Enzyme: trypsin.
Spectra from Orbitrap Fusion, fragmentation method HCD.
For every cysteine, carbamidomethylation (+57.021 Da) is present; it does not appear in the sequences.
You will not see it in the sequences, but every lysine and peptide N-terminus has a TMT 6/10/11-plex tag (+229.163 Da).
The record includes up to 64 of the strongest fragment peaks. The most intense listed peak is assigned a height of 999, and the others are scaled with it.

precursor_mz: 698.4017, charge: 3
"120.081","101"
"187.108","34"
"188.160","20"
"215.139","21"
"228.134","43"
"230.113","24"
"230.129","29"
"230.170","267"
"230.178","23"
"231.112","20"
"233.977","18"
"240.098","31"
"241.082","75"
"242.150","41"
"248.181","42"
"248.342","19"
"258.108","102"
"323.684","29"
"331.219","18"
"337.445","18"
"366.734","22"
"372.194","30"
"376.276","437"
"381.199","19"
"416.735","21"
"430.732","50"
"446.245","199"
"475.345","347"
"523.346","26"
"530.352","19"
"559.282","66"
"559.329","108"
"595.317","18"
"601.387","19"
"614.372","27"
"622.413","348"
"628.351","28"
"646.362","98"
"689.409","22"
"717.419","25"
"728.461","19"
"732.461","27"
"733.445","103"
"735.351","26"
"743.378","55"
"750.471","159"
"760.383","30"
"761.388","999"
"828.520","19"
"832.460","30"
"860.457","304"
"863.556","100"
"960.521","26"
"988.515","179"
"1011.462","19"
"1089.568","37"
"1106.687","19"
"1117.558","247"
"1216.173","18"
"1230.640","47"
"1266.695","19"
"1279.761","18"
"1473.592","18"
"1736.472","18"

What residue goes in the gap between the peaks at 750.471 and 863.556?
The peaks are 113.085 apart, matching leucine or isoleucine (L/I) with residue mass 113.084.

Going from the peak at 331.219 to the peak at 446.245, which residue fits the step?
The gap is 115.026, which matches aspartate (D), residue mass 115.027.

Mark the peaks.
{"376.28": "y1 +K", "475.35": "y2 +V", "622.41": "y3 +F", "750.47": "y4 +Q", "863.56": "y5 +L", "331.22": "b1 +T", "446.25": "b2 +D", "559.33": "b3 +L", "646.36": "b4 +S", "761.39": "b5 +D", "860.46": "b6 +V", "988.52": "b7 +Q", "1117.56": "b8 +E", "1230.64": "b9 +L", "732.46": "y4-H2O", "733.45": "y4-NH3", "628.35": "b4-H2O", "743.38": "b5-H2O", "832.46": "a6", "960.52": "a7", "1089.57": "a8", "228.13": "internal-VQ", "230.11": "internal-QE-CO", "240.10": "internal-QE-H2O", "242.15": "internal-LQ", "258.11": "internal-QE", "120.08": "imm(F)", "230.17": "cleaved tag"}

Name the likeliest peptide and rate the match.
TDLSDVQELLQFVK (99%)

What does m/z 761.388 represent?
The ion b5 gives the peak at m/z 761.388; it corresponds to the first 5 residues (TDLSD), charge 1+.

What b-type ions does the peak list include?
b1, b2, b3, b4, b5, b6, b7, b8 and b9.

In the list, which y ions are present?
y1, y2, y3, y4 and y5.